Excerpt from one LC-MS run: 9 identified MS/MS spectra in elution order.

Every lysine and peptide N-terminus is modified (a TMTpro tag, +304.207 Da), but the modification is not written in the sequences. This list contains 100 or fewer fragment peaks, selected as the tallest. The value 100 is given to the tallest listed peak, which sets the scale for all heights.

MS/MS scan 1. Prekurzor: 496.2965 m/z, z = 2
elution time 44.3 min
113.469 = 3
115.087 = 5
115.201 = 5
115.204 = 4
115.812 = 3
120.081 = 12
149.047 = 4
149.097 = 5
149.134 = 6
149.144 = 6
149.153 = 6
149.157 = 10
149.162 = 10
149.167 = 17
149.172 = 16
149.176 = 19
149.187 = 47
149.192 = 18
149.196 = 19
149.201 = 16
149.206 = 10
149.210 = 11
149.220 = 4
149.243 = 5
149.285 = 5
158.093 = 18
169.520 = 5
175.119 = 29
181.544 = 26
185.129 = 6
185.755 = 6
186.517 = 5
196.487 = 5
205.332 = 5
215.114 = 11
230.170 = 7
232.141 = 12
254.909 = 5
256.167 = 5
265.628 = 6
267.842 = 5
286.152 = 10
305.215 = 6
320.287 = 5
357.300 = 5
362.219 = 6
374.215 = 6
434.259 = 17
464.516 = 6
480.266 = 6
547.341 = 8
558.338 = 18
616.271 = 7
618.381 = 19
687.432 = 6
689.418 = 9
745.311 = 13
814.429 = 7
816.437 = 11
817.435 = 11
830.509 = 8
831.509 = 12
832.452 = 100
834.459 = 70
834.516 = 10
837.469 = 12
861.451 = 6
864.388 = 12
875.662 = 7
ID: ELAAAGR
Match confidence: 0.98
Other contenders: none
Backbone bonds with an ion: 6 of 6; Organism: Mus musculus; Order not fixed by the main ion series: none
Peak identities:
mz,ion
158.09,y(1)-NH3
175.12,y(1)
215.11,y(2)-NH3
232.14,y(2)
286.15,y(3)-NH3
305.22,cleaved tag
374.22,y(4)
434.26,b(1)
547.34,b(2)
558.34,y(6)
618.38,b(3)
689.42,b(4)

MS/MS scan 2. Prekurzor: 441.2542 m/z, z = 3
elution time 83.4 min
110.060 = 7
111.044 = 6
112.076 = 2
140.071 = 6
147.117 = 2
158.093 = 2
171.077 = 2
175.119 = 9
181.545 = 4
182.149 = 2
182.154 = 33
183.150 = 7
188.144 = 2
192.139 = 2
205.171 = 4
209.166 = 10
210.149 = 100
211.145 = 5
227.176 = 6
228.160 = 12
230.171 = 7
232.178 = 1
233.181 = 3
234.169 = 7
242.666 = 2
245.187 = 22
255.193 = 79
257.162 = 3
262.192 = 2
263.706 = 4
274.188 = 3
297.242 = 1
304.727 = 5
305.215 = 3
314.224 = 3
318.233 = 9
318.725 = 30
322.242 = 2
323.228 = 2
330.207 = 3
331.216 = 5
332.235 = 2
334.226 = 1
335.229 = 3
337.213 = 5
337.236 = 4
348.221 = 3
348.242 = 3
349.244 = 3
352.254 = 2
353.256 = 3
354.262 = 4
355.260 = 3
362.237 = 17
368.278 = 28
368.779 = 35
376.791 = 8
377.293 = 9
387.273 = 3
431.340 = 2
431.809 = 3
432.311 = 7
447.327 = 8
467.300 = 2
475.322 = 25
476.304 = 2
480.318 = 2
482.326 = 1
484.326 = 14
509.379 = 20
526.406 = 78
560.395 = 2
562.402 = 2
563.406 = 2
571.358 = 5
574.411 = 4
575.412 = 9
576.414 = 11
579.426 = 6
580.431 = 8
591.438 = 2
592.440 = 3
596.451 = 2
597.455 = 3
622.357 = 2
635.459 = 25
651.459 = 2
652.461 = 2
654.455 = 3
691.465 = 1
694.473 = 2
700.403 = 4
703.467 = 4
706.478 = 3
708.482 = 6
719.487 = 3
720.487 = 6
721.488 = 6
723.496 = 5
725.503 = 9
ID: GIM[Oxidation]ESPIVR
Match confidence: 0.90
Other contenders: none
Backbone bonds with an ion: 8 of 8; Organism: Mus musculus; Order not fixed by the main ion series: none
Peak identities:
mz,ion
158.09,y(1)-NH3
175.12,y(1)
242.67,y(4)²⁺
257.16,y(2)-NH3
274.19,y(2)
305.22,cleaved tag
362.24,b(1)
387.27,y(3)
447.33,a(2)
467.30,y(4)-NH3
475.32,b(2)
484.33,y(4)
571.36,y(5)
622.36,b(3)
700.40,y(6)

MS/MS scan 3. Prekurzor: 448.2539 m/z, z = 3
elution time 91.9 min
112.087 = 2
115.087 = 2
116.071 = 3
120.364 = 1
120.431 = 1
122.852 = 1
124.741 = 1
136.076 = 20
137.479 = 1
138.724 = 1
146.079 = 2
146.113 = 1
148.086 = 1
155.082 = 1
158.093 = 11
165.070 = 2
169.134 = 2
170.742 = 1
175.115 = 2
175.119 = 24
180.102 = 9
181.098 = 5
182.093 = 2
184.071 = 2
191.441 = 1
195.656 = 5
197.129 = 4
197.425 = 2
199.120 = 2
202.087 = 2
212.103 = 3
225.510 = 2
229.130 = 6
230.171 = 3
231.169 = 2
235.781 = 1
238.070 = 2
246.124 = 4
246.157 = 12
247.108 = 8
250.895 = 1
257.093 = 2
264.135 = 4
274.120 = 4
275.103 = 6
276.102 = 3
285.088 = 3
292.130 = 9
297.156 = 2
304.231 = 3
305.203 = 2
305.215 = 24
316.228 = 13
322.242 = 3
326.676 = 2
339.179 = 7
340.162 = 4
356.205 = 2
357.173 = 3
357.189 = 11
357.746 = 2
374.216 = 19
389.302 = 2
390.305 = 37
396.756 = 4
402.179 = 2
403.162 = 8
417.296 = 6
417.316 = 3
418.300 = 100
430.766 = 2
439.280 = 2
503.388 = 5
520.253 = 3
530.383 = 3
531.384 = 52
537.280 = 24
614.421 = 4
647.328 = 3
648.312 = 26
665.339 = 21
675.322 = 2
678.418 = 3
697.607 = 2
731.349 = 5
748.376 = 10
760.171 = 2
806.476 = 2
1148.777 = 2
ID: ILM[Oxidation]QYQAR
Match confidence: 0.99
Other contenders: none
Backbone bonds with an ion: 7 of 7; Organism: Mus musculus; Order not fixed by the main ion series: none
Peak identities:
mz,ion
112.09,R-NH3 immonium
136.08,Y immonium
158.09,y(1)-NH3
175.12,y(1)
229.13,y(2)-NH3
246.16,y(2)
264.14,int. QY-CO
276.10,int. M[Oxidation]Q
292.13,int. QY
305.22,cleaved tag
356.21,y(3)-H2O
357.19,y(3)-NH3
374.22,y(3)
390.31,a(1)
418.30,b(1)
503.39,a(2)
520.25,y(4)-NH3
531.38,b(2)
537.28,y(4)
614.42,b(3)-CH4SO
648.31,y(5)-NH3
665.34,y(5)
678.42,b(3)
748.38,y(6)-CH4SO
806.48,b(4)

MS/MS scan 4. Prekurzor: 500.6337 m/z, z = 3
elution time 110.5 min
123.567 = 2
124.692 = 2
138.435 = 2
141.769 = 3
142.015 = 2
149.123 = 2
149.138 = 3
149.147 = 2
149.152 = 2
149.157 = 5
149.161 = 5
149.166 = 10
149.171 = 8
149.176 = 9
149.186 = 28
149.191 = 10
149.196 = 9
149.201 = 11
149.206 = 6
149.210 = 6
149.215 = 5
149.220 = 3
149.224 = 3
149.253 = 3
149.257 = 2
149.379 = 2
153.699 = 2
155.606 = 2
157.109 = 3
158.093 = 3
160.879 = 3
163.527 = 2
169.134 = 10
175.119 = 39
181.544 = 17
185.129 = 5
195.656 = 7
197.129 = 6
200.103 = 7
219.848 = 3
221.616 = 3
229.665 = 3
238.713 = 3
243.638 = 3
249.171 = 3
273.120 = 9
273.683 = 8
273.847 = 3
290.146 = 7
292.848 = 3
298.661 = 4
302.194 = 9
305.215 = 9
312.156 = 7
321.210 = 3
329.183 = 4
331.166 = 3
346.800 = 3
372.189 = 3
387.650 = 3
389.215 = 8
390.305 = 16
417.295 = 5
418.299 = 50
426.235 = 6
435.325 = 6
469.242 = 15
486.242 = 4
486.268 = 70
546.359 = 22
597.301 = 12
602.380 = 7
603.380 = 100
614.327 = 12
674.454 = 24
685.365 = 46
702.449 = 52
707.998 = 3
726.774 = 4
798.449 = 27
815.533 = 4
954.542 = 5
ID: IQGVIAQPVDR
Match confidence: 0.99
Other contenders: none
Backbone bonds with an ion: 10 of 10; Order not fixed by the main ion series: none
Peak identities:
mz,ion
157.11,y(1)-H2O
158.09,y(1)-NH3
169.13,int. PV-CO
175.12,y(1)
185.13,int. IA
197.13,int. PV
200.10,int. AQ
243.64,y(4)²⁺
273.12,y(2)-NH3
290.15,y(2)
298.66,y(5)-H2O²⁺
305.22,cleaved tag
312.16,int. PVD
372.19,y(3)-NH3
389.22,y(3)
390.31,a(1)
418.30,b(1)
469.24,y(4)-NH3
486.27,y(4)
546.36,b(2)
597.30,y(5)-NH3
603.38,b(3)
614.33,y(5)
674.45,a(4)
685.37,y(6)
702.45,b(4)
798.45,y(7)
815.53,b(5)
954.54,y(9)

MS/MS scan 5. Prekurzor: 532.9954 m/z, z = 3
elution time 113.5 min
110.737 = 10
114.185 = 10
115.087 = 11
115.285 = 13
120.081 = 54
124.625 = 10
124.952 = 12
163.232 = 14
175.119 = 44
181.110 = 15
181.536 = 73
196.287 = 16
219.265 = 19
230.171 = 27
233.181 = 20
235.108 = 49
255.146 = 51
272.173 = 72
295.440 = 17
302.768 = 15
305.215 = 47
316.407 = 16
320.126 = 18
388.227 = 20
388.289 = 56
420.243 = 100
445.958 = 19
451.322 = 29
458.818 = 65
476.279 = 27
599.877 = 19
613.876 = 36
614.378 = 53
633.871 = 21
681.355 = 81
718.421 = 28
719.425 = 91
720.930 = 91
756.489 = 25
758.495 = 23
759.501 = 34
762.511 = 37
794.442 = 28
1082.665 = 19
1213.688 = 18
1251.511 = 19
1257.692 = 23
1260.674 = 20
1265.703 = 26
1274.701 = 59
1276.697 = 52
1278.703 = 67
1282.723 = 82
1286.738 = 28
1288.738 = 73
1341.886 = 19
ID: GGFDIKVPR
Match confidence: 0.98
Other contenders: none
Backbone bonds with an ion: 5 of 8; Organism: Mus musculus; Order not fixed by the main ion series: G1-D4
Peak identities:
mz,ion
120.08,F immonium
175.12,y(1)
255.15,y(2)-NH3
272.17,y(2)
305.22,cleaved tag
320.13,int. GFD
458.82,y(5)²⁺
613.88,b(6)²⁺
614.38,b(6)²⁺+i
681.36,b(4)
794.44,b(5)

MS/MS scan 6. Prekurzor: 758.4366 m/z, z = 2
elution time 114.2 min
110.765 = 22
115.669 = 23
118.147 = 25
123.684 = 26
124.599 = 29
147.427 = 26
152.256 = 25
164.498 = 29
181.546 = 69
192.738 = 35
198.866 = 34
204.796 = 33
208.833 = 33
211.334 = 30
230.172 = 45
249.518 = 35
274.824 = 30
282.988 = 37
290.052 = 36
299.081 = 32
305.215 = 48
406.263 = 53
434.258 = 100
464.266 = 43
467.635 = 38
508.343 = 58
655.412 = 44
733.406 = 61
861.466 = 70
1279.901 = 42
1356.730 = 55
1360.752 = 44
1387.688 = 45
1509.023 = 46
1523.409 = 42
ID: ELGEGAFGK
Match confidence: 0.99
Other contenders: none
Backbone bonds with an ion: 4 of 8; Order not fixed by the main ion series: L2-E4, G5-A6, G8-K9
Peak identities:
mz,ion
305.22,cleaved tag
406.26,a(1)
434.26,b(1)
508.34,y(2)
655.41,y(3)
733.41,b(4)
861.47,b(6)

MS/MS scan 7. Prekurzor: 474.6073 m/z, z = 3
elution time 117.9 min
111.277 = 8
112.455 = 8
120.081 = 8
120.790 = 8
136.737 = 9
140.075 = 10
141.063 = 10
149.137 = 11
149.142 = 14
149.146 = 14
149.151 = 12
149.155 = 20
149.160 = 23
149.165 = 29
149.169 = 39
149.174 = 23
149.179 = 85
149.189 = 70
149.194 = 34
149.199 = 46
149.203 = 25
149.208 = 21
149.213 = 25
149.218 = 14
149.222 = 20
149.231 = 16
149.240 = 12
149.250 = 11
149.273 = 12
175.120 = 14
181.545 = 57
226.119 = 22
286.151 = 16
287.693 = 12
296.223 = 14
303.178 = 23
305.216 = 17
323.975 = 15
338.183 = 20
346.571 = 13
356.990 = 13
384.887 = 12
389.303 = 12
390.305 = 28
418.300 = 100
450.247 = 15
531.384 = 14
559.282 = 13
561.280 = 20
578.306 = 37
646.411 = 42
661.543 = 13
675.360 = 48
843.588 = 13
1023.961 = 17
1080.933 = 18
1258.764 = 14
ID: IIDTPQFQR
Match confidence: 0.99
Other contenders: none
Backbone bonds with an ion: 8 of 8; Organism: Mus musculus; Order not fixed by the main ion series: none
Peak identities:
mz,ion
120.08,F immonium
175.12,y(1)
286.15,y(2)-NH3
303.18,y(2)
305.22,cleaved tag
338.18,y(5)²⁺
390.31,a(1)
418.30,b(1)
450.25,y(3)
531.38,b(2)
561.28,y(4)-NH3
578.31,y(4)
646.41,b(3)
675.36,y(5)

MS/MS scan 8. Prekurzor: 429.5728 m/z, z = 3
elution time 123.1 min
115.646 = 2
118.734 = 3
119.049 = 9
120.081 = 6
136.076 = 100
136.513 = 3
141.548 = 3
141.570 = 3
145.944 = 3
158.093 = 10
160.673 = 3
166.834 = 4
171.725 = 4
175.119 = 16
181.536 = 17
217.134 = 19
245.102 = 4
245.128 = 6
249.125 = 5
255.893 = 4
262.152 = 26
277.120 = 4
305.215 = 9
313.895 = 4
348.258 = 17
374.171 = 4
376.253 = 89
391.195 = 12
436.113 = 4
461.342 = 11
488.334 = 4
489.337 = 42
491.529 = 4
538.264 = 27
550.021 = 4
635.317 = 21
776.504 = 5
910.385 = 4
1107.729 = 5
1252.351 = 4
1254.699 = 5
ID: ALYPFESR
Match confidence: 0.99
Other contenders: none
Backbone bonds with an ion: 7 of 7; Organism: Mus musculus; Order not fixed by the main ion series: none
Peak identities:
mz,ion
120.08,F immonium
136.08,Y immonium
158.09,y(1)-NH3
175.12,y(1)
245.13,y(2)-NH3
249.13,int. FE-CO
262.15,y(2)
277.12,int. FE
305.22,cleaved tag
348.26,a(1)
374.17,y(3)-NH3
376.25,b(1)
391.20,y(3)
461.34,a(2)
489.34,b(2)
538.26,y(4)
635.32,y(5)

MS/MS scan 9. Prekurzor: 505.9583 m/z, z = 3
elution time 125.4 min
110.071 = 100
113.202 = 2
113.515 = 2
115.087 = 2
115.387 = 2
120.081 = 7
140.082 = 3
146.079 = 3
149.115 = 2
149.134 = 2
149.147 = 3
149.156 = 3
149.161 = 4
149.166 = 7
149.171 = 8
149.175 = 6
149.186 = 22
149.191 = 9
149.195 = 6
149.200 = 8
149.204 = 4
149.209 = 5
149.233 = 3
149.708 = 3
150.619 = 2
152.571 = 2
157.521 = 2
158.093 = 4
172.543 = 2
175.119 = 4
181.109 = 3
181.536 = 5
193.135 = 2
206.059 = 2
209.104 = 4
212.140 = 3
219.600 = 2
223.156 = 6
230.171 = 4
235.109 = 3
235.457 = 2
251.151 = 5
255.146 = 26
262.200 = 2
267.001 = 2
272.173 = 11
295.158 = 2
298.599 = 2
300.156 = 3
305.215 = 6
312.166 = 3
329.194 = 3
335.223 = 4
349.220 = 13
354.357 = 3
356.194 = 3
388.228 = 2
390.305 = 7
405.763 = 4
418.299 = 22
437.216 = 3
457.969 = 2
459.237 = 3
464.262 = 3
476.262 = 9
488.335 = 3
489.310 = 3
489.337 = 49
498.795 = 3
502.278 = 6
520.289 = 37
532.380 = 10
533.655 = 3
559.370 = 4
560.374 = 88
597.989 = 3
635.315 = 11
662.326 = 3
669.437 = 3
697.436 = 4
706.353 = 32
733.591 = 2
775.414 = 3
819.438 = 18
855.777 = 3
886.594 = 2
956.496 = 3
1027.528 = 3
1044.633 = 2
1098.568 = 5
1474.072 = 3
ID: IAAHLADFTPR
Match confidence: 0.99
Other contenders: none
Backbone bonds with an ion: 9 of 10; Organism: Mus musculus; Order not fixed by the main ion series: F8-T9
Peak identities:
mz,ion
110.07,H immonium
120.08,F immonium
158.09,y(1)-NH3
175.12,y(1)
181.11,int. AH-CO
209.10,int. AH
223.16,int. HL-CO
251.15,int. HL
255.15,y(2)-NH3
272.17,y(2)
300.16,int. LAD
305.22,cleaved tag
349.22,b(4)²⁺
356.19,y(3)-NH3
390.31,a(1)
405.76,b(5)²⁺
418.30,b(1)
437.22,int. HLAD
489.34,b(2)
498.80,b(7)²⁺
502.28,y(4)-H2O
520.29,y(4)
532.38,a(3)
560.37,b(3)
635.32,y(5)
669.44,a(4)
697.44,b(4)
706.35,y(6)
819.44,y(7)
956.50,y(8)
1027.53,y(9)
1098.57,y(10)

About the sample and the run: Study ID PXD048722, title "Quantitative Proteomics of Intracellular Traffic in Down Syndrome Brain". The sample is from Mus musculus. Sample conditions: strain: Ts65Dn x B6C3F1 offspring; material: cerebral cortex synaptic fraction; extract: Triton-insoluble synaptic fraction. The digest was prepared with trypsin. Acquisition was done on Orbitrap Fusion.